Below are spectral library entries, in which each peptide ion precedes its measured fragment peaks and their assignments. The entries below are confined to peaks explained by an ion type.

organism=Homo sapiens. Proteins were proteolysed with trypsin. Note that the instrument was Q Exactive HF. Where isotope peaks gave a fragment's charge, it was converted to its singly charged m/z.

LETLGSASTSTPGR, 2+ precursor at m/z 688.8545
- 175.119 16 <y1>
- 213.086 5 <int ET-H2O>
- 215.139 34 <a2>
- 231.097 4 <int ET>
- 243.133 41 <b2>
- 272.161 4 <int TLG>
- 312.166 9 <y3-NH3>
- 326.170 26 <b3-H2O>
- 329.192 18 <y3>
- 344.181 23 <b3>
- 430.239 4 <y4>
- 517.272 7 <y5>
- 618.319 14 <y6>
- 705.354 34 <y7>
- 776.389 25 <y8>
- 863.419 29 <y9>
- 902.426 8 <y10-H2O>
- 903.417 4 <y10-NH3>
- 920.442 100 <y10>
- 1033.522 24 <y11>
- 1134.576 29 <y12>
Confidence in the match: very strong, 99%

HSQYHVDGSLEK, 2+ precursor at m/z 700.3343
- 147.113 63 <y1>
- 225.098 86 <b2>
- 258.144 50 <y2-H2O>
- 353.152 26 <b3>
- 506.220 28 <b9^2>
- 516.222 41 <b4>
- 533.289 54 <y5>
- 631.805 23 <y11^2>
- 648.320 41 <y6>
- 653.273 33 <b5>
- 691.324 25 <precursor-H2O^2>
- 734.332 19 <b6-H2O>
- 752.338 26 <b6>
- 867.373 25 <b7>
- 884.443 36 <y8>
- 993.413 100 <b9-H2O>
- 1262.581 24 <y11>
Confidence in the match: very strong, 99%

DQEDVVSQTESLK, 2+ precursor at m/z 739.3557
- 147.113 22 <y1>
- 187.106 15 <int VS>
- 216.096 14 <a2>
- 226.082 16 <b2-H2O>
- 227.066 33 <b2-NH3>
- 244.092 96 <b2>
- 245.074 15 <int ED>
- 347.226 33 <y3>
- 355.123 26 <b3-H2O>
- 356.105 16 <b3-NH3>
- 373.132 15 <b3>
- 488.160 31 <b4>
- 577.323 16 <y5>
- 792.406 86 <y7>
- 891.478 100 <y8>
- 990.536 18 <y9>
- 1105.562 52 <y10>
- 1234.596 49 <y11>
Confidence in the match: very strong, 99%

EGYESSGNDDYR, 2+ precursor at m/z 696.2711
- 169.061 16 <b2-H2O>
- 175.118 25 <y1>
- 332.122 22 <b3-H2O>
- 338.182 87 <y2>
- 739.298 28 <y6>
- 826.325 30 <y7>
- 913.358 100 <y8>
- 1042.400 21 <y9>
Confidence in the match: very strong, 99%